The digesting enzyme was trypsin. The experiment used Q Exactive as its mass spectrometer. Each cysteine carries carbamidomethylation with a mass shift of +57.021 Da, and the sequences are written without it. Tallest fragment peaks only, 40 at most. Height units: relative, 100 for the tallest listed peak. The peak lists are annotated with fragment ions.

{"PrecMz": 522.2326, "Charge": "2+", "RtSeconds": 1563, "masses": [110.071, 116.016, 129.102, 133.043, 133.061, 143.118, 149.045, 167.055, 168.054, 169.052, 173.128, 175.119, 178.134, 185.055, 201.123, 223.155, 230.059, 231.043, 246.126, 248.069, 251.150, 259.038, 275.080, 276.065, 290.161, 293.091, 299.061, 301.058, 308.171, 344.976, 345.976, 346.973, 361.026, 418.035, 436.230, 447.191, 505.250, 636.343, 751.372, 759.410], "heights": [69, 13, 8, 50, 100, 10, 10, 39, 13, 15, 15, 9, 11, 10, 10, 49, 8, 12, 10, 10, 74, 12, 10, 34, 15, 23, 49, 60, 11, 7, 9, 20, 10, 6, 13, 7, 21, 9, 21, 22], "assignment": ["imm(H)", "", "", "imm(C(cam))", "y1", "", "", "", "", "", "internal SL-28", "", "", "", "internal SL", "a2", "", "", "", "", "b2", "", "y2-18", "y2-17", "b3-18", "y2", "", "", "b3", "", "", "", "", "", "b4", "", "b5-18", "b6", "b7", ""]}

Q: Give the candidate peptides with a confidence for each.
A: HLGQSLDCN - 99%

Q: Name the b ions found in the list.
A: b2, b3, b4, b6 and b7.